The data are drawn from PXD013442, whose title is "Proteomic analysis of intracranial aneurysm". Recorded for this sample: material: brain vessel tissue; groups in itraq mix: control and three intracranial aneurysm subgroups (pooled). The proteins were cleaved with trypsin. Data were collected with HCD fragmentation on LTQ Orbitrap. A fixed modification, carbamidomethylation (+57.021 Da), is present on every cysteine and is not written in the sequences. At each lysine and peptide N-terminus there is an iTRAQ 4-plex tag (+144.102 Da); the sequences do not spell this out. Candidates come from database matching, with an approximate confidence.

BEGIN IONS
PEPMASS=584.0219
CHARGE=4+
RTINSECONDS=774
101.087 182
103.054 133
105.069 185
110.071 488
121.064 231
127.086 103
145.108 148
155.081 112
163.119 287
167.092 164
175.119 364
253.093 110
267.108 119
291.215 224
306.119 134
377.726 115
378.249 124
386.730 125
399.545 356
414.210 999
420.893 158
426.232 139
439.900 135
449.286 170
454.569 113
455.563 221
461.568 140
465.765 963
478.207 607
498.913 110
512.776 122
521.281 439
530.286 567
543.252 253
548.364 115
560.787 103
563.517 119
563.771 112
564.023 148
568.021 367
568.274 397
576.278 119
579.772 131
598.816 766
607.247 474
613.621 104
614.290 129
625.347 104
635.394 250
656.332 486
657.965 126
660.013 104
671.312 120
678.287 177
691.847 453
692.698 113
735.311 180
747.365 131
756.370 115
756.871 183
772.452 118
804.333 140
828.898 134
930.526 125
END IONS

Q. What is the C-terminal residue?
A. Arginine (R).

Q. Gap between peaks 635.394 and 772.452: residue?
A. Gap: 137.058 | Match: histidine (H) | Residue mass: 137.059

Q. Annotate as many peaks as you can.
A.
y1 +R	175.119
y3 +TK	548.364
y4 +S	635.394
y5 +H	772.452
y5^2	386.730
y7 +GT	930.526
y7^2	465.765
y8^2 +E	530.286
y9^2 +H	598.816
y9^3	399.545
y10^2 +D	656.332
y11^2 +A	691.847
y11^3	461.568
y12^2 +E	756.370
y15^3 +AGS	576.278
b3 +M[+15.9949]AD	478.207
b4 +E	607.247
b5 +A	678.287
b6 +G	735.311
y5-H2O^2	377.726
y8-H2O^2	521.281
y12-H2O^2	747.365
b3-CH4SO	414.210
b4-CH4SO	543.252
b5-CH4SO	614.290
b6-CH4SO	671.312
b7-H2O	804.333
p-CH4SO^4	568.021
internal-DH	253.093
internal-HE	267.108
Imm-H	110.071
cleaved tag	145.108
p-CH4SO^4 iso1	568.274
y12^2 iso1	756.871

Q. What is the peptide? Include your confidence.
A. M[+15.9949]ADEAGSEADHEGTHSTKR
Confidence: 0.99

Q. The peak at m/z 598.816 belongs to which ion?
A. The signal at m/z 598.816 is annotated y9^2: the last 9 residues (HEGTHSTKR), charge 2+.

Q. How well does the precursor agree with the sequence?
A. With a calculated m/z of 584.0221, the error comes to -0.4 ppm.

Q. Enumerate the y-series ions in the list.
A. y1, y3, y4, y5, y7, y8, y9, y10, y11, y12 and y15.

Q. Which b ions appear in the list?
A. b3, b4, b5 and b6.